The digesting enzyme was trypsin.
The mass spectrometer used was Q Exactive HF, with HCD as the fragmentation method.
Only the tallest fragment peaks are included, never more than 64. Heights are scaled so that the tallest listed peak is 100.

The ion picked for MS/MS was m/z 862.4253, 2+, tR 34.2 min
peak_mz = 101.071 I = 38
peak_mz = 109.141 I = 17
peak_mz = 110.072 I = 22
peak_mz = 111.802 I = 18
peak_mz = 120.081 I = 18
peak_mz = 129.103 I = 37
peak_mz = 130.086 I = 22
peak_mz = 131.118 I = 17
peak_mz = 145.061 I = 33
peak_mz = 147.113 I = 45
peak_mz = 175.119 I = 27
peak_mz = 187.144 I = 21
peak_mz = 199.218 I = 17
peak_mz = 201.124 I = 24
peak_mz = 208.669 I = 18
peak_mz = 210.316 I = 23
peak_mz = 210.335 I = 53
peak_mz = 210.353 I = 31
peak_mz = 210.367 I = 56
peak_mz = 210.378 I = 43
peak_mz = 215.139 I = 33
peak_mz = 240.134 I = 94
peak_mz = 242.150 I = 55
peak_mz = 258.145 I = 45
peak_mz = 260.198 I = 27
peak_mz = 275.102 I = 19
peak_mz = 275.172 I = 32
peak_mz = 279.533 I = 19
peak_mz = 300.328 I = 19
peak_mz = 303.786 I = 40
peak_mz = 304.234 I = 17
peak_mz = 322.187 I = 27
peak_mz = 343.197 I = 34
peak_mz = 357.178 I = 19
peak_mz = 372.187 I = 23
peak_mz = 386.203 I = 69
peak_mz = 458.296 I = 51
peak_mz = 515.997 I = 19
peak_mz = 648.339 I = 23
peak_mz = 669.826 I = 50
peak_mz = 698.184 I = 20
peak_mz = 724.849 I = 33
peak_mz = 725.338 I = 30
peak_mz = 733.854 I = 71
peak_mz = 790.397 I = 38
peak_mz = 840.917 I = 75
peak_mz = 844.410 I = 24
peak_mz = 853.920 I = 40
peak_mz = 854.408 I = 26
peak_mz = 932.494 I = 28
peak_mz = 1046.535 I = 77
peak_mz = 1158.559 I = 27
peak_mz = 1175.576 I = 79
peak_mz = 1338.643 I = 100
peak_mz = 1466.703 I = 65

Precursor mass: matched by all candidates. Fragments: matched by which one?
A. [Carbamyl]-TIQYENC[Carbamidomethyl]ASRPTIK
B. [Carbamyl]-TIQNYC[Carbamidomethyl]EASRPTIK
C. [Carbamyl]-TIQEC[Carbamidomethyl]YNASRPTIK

A
Number of matched b and y ions: 14 for A, 11 for B and 11 for C.

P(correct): 90%
Fragment assignments:
- Imm-Q, 101.071
- y1-H2O, 129.103
- y1-NH3, 130.086
- b1, 145.061
- y1, 147.113
- internal TI-CO, 187.144
- internal TI, 215.139
- b2-H2O, 240.134
- internal IQ, 242.150
- b2, 258.145
- y2, 260.198
- b3, 386.203
- y4, 458.296
- y11 2+, 669.826
- y12-H2O 2+, 724.849
- y12-NH3 2+, 725.338
- y12 2+, 733.854
- y13 2+, 790.397
- p-NH3 2+, 853.920
- y8, 932.494
- y9, 1046.535
- y10-NH3, 1158.559
- y10, 1175.576
- y11, 1338.643
- y12, 1466.703